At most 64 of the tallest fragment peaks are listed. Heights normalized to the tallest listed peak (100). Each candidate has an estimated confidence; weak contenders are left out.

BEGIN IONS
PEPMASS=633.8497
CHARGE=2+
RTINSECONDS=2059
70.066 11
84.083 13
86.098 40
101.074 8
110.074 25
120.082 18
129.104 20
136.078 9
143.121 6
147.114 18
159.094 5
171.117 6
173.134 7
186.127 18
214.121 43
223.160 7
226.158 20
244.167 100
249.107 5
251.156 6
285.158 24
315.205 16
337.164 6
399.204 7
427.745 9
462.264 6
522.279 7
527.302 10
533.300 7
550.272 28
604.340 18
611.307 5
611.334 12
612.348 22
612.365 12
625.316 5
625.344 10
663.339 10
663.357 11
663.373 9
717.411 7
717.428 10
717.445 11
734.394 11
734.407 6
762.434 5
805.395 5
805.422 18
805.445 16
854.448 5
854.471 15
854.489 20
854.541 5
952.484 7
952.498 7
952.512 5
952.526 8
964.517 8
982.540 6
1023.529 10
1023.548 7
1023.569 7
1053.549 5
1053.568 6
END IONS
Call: [Carbamyl]-GIAQHIAAFAPK
Certainty: 75%
Could also be: another sequence or form (prob. 25%)
Neutral mass: 1265.685 Da
Peak annotations: 70.066 P immonium; 86.098 L/I immonium; 110.074 H immonium; 120.082 F immonium; 147.114 y1; 186.127 a2; 214.121 b2; 244.167 y2; 285.158 b3; 315.205 y3; 337.164 internal AQH; 427.745 y8^2; 462.264 y4; 522.279 a5; 527.302 y10^2; 533.300 y5; 550.272 b5; 604.340 y6; 625.344 precursor-NH3^2; 663.357 b6; 717.428 y7; 734.394 b7; 805.422 b8; 854.489 y8; 952.498 b9; 982.540 y9; 1023.529 b10; 1053.568 y10

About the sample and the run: Sample species: Streptomyces globisporus. The sample: material: mycelium; setting: rhizosphere isolate of wild medicinal plants; medium: ISP-4 broth; time: 3 days growth; extract: intracellular proteins, tryptic digest. Proteolysis: trypsin. Acquisition was done on TripleTOF 5600.